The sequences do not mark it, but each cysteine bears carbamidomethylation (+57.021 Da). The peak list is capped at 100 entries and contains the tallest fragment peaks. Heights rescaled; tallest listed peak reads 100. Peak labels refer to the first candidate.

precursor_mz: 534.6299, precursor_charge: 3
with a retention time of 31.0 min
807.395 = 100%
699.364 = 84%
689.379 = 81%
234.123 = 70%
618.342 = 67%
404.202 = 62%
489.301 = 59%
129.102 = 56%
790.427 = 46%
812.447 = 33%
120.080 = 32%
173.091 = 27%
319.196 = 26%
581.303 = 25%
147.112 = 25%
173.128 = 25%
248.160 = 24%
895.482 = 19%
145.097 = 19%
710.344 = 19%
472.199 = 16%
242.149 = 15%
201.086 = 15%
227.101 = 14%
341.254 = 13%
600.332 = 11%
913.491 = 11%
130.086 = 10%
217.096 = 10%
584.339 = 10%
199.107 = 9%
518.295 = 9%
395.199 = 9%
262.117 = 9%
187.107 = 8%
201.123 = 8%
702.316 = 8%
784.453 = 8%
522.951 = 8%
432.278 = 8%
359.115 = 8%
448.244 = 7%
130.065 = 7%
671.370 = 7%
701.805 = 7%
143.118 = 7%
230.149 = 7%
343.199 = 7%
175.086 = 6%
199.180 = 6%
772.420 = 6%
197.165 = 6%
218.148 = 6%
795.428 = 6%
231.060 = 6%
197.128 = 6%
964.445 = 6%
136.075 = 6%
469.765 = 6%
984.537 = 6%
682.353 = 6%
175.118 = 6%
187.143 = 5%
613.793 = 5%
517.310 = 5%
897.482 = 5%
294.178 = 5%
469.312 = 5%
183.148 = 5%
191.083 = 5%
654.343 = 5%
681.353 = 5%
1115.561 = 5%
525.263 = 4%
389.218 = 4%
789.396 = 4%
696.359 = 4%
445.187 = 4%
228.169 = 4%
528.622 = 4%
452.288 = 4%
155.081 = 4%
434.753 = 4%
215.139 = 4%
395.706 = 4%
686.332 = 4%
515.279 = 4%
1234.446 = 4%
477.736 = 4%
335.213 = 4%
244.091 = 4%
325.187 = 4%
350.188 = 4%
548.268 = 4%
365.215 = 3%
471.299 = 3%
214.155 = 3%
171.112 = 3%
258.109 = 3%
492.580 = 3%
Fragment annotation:
y(1)+: 147.11
y(2)+: 248.16
y(3)+: 319.20
y(4)+: 432.28
y(5)+: 489.30
y(6)+: 618.34
y(7)+: 689.38
y(8)+: 790.43
b(2)+: 228.17
b(3)+: 341.25
b(4)+: 469.31
b(5)+: 584.34
b(6)+: 699.36
b(6)++: 350.19
b(7)+: 812.45
b(8)+: 913.49
b(9)+: 984.54
y(1)-H2O+: 129.10
y(1)-NH3+: 130.09
y(2)-H2O+: 230.15
y(6)-H2O+: 600.33
y(7)-H2O+: 671.37
y(8)-H2O+: 772.42
y(11)-H2O+: 1115.56
b(4)-NH3+: 452.29
b(6)-H2O+: 681.35
b(7)-NH3+: 795.43
b(8)-H2O+: 895.48
b(8)-H2O++: 448.24
a(7)+: 784.45
prec-H2O+++: 528.62
internal-GL-CO: 143.12
internal-TA-CO: 145.10
internal-TA-H2O: 155.08
internal-GL: 171.11
internal-TA: 173.09
internal-LT-CO: 187.14
internal-LT-H2O: 197.13
internal-AE: 201.09
internal-IQ-CO: 214.16
internal-LT: 215.14
internal-DD: 231.06
internal-IQ: 242.15
internal-QD: 244.09
internal-AEG: 258.11
internal-GLAT: 343.20
internal-QDD: 359.12
internal-IQDD: 472.20
Peptide call: KVIQDDLTAEGLATK
ID confidence: 99%
Molecular formula: C69H120N18O25
Monoisotopic mass: 1600.8672 Da
Precursor error: +0.4 ppm
Share of listed intensity explained: 58%
Cleavages seen: 13 of 14
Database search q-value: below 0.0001
Protein: Leucine--tRNA ligase (lars-1, Q09996)
Species: Caenorhabditis elegans
Residues whose order the peaks leave open: K1-V2

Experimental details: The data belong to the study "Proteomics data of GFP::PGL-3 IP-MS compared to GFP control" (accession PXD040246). Species sampled: Caenorhabditis elegans. Recorded for this sample: material: embryos; treatment: heat stress (26 °C); extract: GFP-Trap immunoprecipitation. Protease used: trypsin. MS2 spectra: HCD, acquired on Orbitrap Exploris 480.